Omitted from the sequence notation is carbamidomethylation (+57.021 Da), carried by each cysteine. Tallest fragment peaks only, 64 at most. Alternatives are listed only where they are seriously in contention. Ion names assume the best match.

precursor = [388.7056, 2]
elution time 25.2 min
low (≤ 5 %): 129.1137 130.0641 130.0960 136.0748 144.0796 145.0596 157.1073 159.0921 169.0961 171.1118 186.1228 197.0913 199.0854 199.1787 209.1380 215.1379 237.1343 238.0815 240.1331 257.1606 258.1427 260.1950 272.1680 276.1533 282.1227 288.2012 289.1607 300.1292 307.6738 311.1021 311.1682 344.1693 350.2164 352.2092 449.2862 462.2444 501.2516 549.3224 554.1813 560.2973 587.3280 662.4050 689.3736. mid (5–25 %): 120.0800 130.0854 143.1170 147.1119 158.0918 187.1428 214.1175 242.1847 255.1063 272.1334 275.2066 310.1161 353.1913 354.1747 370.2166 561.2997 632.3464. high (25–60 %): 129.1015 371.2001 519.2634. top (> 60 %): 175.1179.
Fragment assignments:
m/z 175.1179: y1 +R
m/z 462.2444: y3 +TW
m/z 519.2634: y4 +G
m/z 632.3464: y5 +L
m/z 689.3736: y6 +G
m/z 145.0596: b2 +SG
m/z 258.1427: b3 +L
m/z 157.1073: y1-18
m/z 158.0918: y1-17
m/z 344.1693: y2-17
m/z 501.2516: y4-18
m/z 307.6738: y5-18^2+
m/z 240.1331: b3-18
m/z 129.1137: imm. R
m/z 159.0921: imm. W
ID: SGLGTWR
Conf.: 0.98
Calculated monoisotopic mass: 775.3977 Da | Share of listed intensity explained: 37% | Bonds covered: 5 of 6 | Source protein: Enoyl-[acyl-carrier-protein] reductase, mitochondrial (W09H1.5, O45903) | Observed mass: 775.397 Da | Order not shown by the fragments: T5-W6

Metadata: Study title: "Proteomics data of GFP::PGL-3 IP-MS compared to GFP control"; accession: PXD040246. The sample analysed here came from Caenorhabditis elegans. Sample details: material: embryos; treatment: heat stress (26 °C); extract: GFP-Trap immunoprecipitation. Enzymatic digestion was performed using trypsin. Instrument: Orbitrap Exploris 480; fragmentation: HCD.